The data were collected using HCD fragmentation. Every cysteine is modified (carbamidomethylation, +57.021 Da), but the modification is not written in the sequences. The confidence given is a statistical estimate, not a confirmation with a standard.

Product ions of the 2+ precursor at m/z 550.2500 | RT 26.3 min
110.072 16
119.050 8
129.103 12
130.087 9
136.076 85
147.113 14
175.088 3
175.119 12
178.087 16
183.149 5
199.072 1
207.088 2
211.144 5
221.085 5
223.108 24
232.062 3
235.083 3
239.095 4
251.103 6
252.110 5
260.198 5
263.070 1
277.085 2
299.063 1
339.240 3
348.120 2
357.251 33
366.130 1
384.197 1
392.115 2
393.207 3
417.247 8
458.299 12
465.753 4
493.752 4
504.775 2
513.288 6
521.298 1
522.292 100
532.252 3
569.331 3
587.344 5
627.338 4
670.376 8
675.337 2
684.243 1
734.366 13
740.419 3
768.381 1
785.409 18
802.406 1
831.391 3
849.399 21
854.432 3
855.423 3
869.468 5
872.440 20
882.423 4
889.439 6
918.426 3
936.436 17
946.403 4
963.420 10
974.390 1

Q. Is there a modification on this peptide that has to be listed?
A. Yes, oxidation on M4.

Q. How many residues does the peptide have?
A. Residue count: 9.

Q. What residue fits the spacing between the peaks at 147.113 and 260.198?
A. That is a gap of 113.085, so it matches leucine or isoleucine (L/I) (residue mass 113.084).

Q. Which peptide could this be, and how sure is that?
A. YSDM(ox)ETPLK (90%)

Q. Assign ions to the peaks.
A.
147.11 → y1 +K
260.20 → y2 +L
357.25 → y3 +P
458.30 → y4 +T
587.34 → y5 +E
849.40 → y7 +DM(ox)
936.44 → y8 +S
251.10 → b2 +YS
366.13 → b3 +D
129.10 → y1-H2O
130.09 → y1-NH3
339.24 → y3-H2O
569.33 → y5-H2O
670.38 → y6-CH4SO
785.41 → y7-CH4SO
831.39 → y7-H2O
872.44 → y8-CH4SO
918.43 → y8-H2O
348.12 → b3-H2O
223.11 → a2
183.15 → int(PL-CO)
211.14 → int(PL)
263.07 → int(DM(ox))
277.09 → int(M(ox)E)
392.12 → int(DM(ox)E)
136.08 → Y immonium